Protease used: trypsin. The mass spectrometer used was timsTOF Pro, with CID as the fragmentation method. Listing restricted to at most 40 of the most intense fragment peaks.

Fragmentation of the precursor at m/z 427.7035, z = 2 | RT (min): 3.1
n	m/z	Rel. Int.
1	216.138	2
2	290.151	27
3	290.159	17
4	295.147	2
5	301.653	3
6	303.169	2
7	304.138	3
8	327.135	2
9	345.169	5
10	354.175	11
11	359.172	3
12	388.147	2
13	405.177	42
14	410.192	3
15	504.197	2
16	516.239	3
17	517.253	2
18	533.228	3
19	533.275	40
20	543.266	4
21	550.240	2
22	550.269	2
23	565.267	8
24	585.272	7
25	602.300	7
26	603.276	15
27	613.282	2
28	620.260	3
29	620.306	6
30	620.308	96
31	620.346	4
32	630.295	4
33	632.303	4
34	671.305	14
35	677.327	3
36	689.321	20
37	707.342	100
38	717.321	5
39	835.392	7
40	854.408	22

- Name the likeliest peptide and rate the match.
  FSSKDDR (confidence 0.99)

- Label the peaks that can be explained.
  internal-SK (216.138) | y2 (290.151) | y5-H2O++ (301.653) | internal-SSK (303.169) | b3-H2O (304.138) | y6-H2O++ (345.169) | y6++ (354.175) | y3-NH3 (388.147) | y3 (405.177) | y4-NH3 (516.239) | y4 (533.275) | b5 (565.267) | y5-H2O (602.300) | y5-NH3 (603.276) | y5 (620.306) | y6-H2O (689.321) | y6 (707.342) | prec (854.408)